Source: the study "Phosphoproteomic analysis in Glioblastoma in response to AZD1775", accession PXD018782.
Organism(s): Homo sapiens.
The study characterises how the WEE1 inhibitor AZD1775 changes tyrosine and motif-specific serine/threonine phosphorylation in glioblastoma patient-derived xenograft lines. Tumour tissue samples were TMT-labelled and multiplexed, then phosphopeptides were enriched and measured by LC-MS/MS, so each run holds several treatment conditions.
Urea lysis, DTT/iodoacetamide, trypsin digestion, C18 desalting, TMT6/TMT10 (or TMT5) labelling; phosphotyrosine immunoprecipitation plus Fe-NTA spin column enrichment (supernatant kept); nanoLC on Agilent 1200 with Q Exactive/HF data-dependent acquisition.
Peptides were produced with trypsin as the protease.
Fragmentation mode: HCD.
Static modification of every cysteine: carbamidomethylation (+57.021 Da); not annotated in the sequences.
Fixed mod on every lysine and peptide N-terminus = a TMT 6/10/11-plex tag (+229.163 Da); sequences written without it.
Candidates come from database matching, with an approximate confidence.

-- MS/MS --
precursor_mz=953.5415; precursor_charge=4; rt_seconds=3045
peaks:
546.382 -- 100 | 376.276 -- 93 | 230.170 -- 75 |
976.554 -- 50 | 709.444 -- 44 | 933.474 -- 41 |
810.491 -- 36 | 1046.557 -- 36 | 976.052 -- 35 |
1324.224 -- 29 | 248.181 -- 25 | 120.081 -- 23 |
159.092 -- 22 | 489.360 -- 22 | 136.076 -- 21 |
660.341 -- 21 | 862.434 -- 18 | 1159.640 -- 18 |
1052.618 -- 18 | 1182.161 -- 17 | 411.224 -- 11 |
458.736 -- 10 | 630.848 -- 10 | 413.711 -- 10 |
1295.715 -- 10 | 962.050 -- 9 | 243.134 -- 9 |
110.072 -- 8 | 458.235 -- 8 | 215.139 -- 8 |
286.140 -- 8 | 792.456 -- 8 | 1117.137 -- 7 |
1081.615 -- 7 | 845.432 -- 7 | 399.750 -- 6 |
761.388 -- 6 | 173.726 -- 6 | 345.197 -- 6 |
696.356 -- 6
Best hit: DVTDTTALITWFKPLAEIDGIELTYGIK, 99%
Chemical formula: C169[13C]12H287N34[15N]3O51 | Monoisotopic mass: 3810.1315 Da | Precursor error: +1.4 ppm | Backbone bonds with an ion: 14 of 27 | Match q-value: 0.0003 | Protein's organism: Homo sapiens | Precursor neutral mass: 3810.137 Da | Residues whose order the peaks leave open: V2-D4, T10-K13, P14-I21, E22-L23
Explained peaks: [(120.081, "imm F"), (136.076, "imm Y"), (159.092, "imm W"), (215.139, "internal-IT"), (230.170, "whole tag"), (243.134, "internal-EI"), (286.140, "internal-IDG"), (345.197, "b1"), (376.276, "y1"), (411.224, "internal-PLAE"), (489.360, "y2"), (546.382, "y3"), (660.341, "b4"), (709.444, "y4"), (761.388, "b5"), (792.456, "internal-TWFK"), (810.491, "y5"), (862.434, "b6"), (933.474, "b7"), (976.052, "b13^2"), (976.554, "b13^2 iso1"), (1046.557, "b8"), (1052.618, "y7"), (1159.640, "b9")]